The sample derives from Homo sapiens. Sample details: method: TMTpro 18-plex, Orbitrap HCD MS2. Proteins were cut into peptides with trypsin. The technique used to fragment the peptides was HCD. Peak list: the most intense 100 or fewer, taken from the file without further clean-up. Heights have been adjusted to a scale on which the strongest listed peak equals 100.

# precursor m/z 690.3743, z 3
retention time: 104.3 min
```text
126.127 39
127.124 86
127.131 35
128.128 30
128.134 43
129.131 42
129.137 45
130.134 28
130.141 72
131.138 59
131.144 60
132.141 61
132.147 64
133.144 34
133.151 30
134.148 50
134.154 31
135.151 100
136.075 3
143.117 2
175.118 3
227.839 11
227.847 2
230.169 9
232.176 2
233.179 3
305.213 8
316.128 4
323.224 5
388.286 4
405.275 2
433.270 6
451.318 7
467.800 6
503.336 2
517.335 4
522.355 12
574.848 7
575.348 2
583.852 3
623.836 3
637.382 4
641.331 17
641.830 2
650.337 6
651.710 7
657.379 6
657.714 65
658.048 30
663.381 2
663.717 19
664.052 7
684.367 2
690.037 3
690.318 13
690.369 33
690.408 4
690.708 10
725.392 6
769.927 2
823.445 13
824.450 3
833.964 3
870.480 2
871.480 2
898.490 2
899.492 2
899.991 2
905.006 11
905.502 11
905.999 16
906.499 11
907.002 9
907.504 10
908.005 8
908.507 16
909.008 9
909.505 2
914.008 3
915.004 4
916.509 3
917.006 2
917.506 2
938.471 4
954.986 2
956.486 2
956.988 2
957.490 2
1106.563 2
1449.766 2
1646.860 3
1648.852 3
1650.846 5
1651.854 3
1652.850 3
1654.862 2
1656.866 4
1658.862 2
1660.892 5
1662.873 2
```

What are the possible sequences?
(tmtpro)-QK(tmtpro)S(ph)VDGEDAK(tmtpro)
Estimated confidence: very strong

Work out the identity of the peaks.
reporter at 126.13, reporter at 127.12, reporter at 127.13, reporter at 128.13, reporter at 128.13, reporter at 129.13, reporter at 129.14, reporter at 130.13, reporter at 130.14, reporter at 131.14, reporter at 131.14, reporter at 132.14, reporter at 132.15, reporter at 133.14, reporter at 133.15, reporter at 134.15, reporter at 134.15, reporter at 135.15, cleaved tag at 305.21, a1 at 405.28, b1 at 433.27, y1 at 451.32, b3-H3PO4++ at 467.80, b4-H3PO4++ at 517.34, y2 at 522.36, b5-H3PO4++ at 574.85, b5-H3PO4++ 13C at 575.35, b5++ at 623.84, y3 at 637.38, parent-H3PO4+++ at 657.71, parent-H3PO4+++ 13C at 658.05, parent-H2O+++ at 684.37, parent+++ at 690.37, parent+++ 13C at 690.71, b8-H3PO4++ at 725.39, y9-H3PO4++ at 769.93, y5 at 823.45, y5 13C at 824.45, y6 at 938.47, y8-H3PO4 at 1106.56, b8-H3PO4 at 1449.77

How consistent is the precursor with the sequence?
From the calculated m/z, 690.3747, an error of -0.6 ppm follows.

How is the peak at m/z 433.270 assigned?
That's b1 at m/z 433.270, in other words the first residue (Q), charge 1+.